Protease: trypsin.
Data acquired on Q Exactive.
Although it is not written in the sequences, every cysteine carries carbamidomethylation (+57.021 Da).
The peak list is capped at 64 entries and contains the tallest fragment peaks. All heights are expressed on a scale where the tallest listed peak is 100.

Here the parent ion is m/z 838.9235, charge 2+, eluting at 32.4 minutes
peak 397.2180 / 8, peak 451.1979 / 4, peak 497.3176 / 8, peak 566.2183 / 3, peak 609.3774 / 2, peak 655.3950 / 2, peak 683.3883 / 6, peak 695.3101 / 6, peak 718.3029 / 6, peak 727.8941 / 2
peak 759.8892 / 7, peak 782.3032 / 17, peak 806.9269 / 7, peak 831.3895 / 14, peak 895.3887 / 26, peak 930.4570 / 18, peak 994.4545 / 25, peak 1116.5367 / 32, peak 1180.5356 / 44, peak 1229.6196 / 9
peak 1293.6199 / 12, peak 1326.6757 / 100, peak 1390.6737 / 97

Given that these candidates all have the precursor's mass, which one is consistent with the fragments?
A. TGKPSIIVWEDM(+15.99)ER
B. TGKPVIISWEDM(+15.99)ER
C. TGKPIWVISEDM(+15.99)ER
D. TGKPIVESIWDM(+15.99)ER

C fits best. The counts of b and y ions that match are 5 for A, 5 for B, 9 for C and 7 for D.

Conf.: 99%
Ion assignments: 451.1979 y3, 609.3774 int(PIWVI), 655.3950 a6, 683.3883 b6, 718.3029 y6-CH4SO, 727.8941 y12-CH4SO^2, 759.8892 y12^2, 782.3032 y6, 806.9269 parent-CH4SO^2, 831.3895 y7-CH4SO, 895.3887 y7, 930.4570 y8-CH4SO, 994.4545 y8, 1116.5367 y9-CH4SO, 1180.5356 y9, 1229.6196 y10-CH4SO, 1293.6199 y10, 1326.6757 y11-CH4SO, 1390.6737 y11